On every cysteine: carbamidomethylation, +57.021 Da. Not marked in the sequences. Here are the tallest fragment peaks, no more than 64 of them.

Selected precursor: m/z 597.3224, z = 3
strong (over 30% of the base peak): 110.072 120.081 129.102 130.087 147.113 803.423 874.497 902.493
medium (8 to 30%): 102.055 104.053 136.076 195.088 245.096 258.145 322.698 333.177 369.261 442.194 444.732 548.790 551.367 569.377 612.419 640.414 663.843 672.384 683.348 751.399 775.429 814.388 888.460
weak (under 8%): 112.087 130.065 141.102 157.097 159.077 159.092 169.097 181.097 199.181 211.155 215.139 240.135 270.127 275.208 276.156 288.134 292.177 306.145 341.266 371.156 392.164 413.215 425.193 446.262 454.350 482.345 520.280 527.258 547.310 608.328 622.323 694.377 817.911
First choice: APFRTVMVHGFTLGEK [very likely, 90%]
Mods: none
Elemental formula: C82H128N22O21S
Calculated monoisotopic mass: 1788.9345 Da
Precursor mass error: +6.1 ppm
Bond coverage: 11 of 15
Taxon: Mus musculus
Observed mass: 1788.945 Da
Peak annotations:
102.055	Imm-E
104.053	Imm-M
110.072	Imm-H
112.087	Imm-R-NH3
120.081	Imm-F
129.102	y1-H2O
130.087	y1-NH3
141.102	a2
147.113	y1
169.097	b2
195.088	int. HG
215.139	int. TL
258.145	y2-H2O
276.156	y2
288.134	int. GFT-H2O
306.145	int. GFT
333.177	y3
444.732	y8(2+)
446.262	y4
520.280	b9(2+)
547.310	y5
548.790	b10(2+)
622.323	b11(2+)
663.843	b12-H2O(2+)
672.384	b6
694.377	y6
751.399	y7
775.429	a7
803.423	b7
874.497	a8
888.460	y8
902.493	b8

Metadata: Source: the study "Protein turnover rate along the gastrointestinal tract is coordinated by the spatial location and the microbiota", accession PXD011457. Sampled organism(s): Mus musculus. Epithelial cells were lysed in boiling SDS buffer, digested with LysC by FASP and fractionated by SAX into pH fractions. Mucus samples were prepared by FASP with guanidinium chloride. Analysis was by nanoLC-MS/MS on a Q Exactive. Sample conditions: fraction: SAX fraction pH 3. Fragment ions were generated by HCD.